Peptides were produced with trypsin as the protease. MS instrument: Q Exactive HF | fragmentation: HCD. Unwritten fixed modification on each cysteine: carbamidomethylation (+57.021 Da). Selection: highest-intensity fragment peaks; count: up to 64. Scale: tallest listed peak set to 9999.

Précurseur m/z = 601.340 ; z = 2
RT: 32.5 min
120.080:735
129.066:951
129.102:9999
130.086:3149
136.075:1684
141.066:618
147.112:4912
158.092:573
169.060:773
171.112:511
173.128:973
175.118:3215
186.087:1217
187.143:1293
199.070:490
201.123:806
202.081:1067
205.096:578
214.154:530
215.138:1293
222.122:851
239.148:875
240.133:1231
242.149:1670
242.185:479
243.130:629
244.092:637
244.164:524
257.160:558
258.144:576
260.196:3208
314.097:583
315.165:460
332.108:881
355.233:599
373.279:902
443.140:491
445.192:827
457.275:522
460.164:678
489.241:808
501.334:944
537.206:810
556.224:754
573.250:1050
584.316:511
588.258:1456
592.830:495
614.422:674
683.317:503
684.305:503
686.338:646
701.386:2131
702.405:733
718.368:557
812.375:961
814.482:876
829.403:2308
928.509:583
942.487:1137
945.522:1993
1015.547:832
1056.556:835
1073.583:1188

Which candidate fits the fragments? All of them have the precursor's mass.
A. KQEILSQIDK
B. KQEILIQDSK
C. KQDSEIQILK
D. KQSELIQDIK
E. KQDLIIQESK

Answer: C

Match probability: 0.99
Peak assignments: 129.102 (y1-H2O), 130.086 (y1-NH3), 147.112 (y1), 239.148 (b2-H2O), 240.133 (b2-NH3), 242.185 (y2-H2O), 257.160 (b2), 260.196 (y2), 314.097 (int DSE-H2O), 332.108 (int DSE), 355.233 (int IQI), 373.279 (y3), 445.192 (int DSEI), 460.164 (int QDSE), 501.334 (y4), 588.258 (b5), 592.830 (parent-NH3++), 614.422 (y5), 812.375 (b7-NH3), 829.403 (b7), 942.487 (b8), 945.522 (y8), 1056.556 (y9-NH3), 1073.583 (y9)